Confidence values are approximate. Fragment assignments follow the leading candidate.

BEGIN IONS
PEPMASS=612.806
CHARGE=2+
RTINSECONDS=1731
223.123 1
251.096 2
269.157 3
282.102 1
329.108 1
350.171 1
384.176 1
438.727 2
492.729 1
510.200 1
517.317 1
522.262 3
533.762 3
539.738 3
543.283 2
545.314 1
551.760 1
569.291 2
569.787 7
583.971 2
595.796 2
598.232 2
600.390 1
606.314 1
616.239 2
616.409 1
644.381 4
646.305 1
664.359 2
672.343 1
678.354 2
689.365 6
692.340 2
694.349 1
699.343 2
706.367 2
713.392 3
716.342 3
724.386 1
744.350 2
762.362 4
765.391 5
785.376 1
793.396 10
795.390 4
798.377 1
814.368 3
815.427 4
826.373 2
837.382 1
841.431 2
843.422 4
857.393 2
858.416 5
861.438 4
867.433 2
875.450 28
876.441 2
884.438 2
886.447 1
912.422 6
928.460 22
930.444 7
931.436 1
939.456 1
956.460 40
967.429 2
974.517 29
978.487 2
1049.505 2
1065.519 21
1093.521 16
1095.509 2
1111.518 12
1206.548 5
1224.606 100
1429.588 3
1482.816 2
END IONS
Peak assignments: y2 +HL = 269.157; y5 +RTY = 689.365; y6 +W = 875.450; y7 +V = 974.517; y8 2+ +Y = 569.291; b2 +SY = 251.096; b3 +V = 350.171; b5 +WR = 692.340; b6 +T = 793.396; b7 +Y = 956.460; b8 +H = 1093.521; y5-NH3 = 672.343; y6-NH3 = 858.416; a5 = 664.359; a6 = 765.391; a7 = 928.460; a8 = 1065.519; prec = 1224.606; y6 13C = 876.441
Ranked matches:
#1 SYVWRTYHL (confidence 99%)
Modifications: none; Molecular formula: C59H81N15O14; Monoisotopic mass: 1223.6087 Da; Intensity explained: 67%; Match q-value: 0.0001; Taxon: Homo sapiens; Neutral mass: 1223.597 Da; Order taken from the database: none

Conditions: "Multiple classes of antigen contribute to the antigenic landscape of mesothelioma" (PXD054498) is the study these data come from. Sample from Homo sapiens. The sample: material: pleural effusion cells; clinical group: epithelioid malignant pleural mesothelioma; extract: HLA class I peptides (W6/32 immunoprecipitation). Take into account that no protease digestion was applied to these peptides. The instrument in this experiment was Bruker Daltonics timsTOF series.